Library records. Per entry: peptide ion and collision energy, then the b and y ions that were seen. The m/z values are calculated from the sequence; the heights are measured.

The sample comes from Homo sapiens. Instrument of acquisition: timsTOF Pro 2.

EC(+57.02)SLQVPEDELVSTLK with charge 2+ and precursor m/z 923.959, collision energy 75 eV
260.20 32 y2+
290.08 58 b2+
361.24 27 y3+
377.11 39 b3+
448.28 48 y4+
490.20 13 b4+
547.34 28 y5+
618.26 27 b5+
717.32 41 b6+
789.47 14 y7+
904.50 22 y8+
1033.54 12 y9+
1058.45 22 b9+
1130.59 100 y10+
1229.66 43 y11+
1300.57 20 b11+
1357.72 38 y12+
1470.81 25 y13+
1557.84 34 y14+

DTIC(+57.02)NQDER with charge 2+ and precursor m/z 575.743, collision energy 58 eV
175.12 40 y1+
217.08 15 b2+
304.16 100 y2+
419.19 31 y3+
547.25 34 y4+
661.29 32 y5+
732.30 27 b6+
821.32 66 y6+
934.40 31 y7+

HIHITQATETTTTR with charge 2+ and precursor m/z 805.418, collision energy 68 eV
175.12 27 y1+
251.15 96 b2+
276.17 30 y2+
377.21 35 y3+
388.21 43 b3+
478.26 8 y4+
501.29 10 b4+
579.31 16 y5+
602.34 25 b5+
708.35 28 y6+
730.40 10 b6+
809.40 20 y7+
880.44 18 y8+
1008.50 18 y9+
1031.53 17 b9+
1109.54 100 y10+
1132.57 14 b10+
1222.63 37 y11+
1233.62 8 b11+
1359.69 18 y12+
1472.77 18 y13+

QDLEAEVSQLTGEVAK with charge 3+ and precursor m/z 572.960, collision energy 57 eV
218.15 58 y2+
244.09 100 b2+
317.22 79 y3+
357.18 64 b3+
557.26 60 b5+
604.33 57 y6+
686.30 52 b6+
717.41 92 y7+
932.50 90 y9+

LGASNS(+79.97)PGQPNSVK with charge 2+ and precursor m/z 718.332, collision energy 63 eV
171.11 14 b2+
242.15 20 b3+
246.18 12 y2+
329.18 13 b4+
333.21 21 y3+
443.22 4 b5+
447.26 11 y4+
544.31 100 y5+
610.22 2 b6+
672.37 2 y6+
729.39 13 y7+
826.44 30 y8+
892.36 4 b9+
989.41 5 b10+
993.44 10 y9+
1107.48 4 y10+
1194.52 6 y11+
1265.55 3 y12+
1322.57 10 y13+

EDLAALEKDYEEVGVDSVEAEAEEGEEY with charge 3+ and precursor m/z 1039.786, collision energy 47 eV
182.08 100 y1+
311.12 15 y2+
358.16 22 b3+
429.20 52 b4+
500.24 25 b5+
613.32 13 b6+
626.23 12 y5+
639.30 16 b11++
703.82 15 b12++
742.36 16 b7+
755.27 2 y6+
781.86 14 b14++
831.40 13 b15++
870.46 5 b8+
985.48 14 b9+
1146.52 7 b21++
1148.55 7 b10+
1277.59 14 b11+
1406.63 30 b12+
1505.70 6 b13+
1562.72 8 b14+
1661.79 6 b15+
1776.82 2 b16+
1863.85 7 b17+

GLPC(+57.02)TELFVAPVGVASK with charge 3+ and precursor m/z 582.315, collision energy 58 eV
234.14 78 y2+
268.17 35 b3+
305.18 76 y3+
329.20 40 y7++
404.25 28 y4+
461.27 100 y5+
529.24 44 b5+
560.34 41 y6+
657.39 64 y7+
658.29 13 b6+
728.43 33 y8+
771.37 17 b7+
827.50 29 y9+
918.44 17 b8+
1087.65 5 y11+

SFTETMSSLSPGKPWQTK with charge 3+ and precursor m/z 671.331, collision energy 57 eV
235.11 15 b2+
248.16 21 y2+
336.16 24 b3+
376.22 19 y3+
394.23 20 y6++
471.26 85 y8++
514.78 28 y9++
562.30 37 y4+
566.25 22 b5+
614.84 16 y11++
658.35 26 y12++
659.35 67 y5+
677.32 12 b13++
774.40 19 y14++
787.45 22 y6+
838.92 15 y15++
844.47 21 y7+
941.52 100 y8+
1028.55 18 y9+
1141.64 13 y10+
1228.67 32 y11+
1315.70 18 y12+
1446.74 3 y13+
1547.79 12 y14+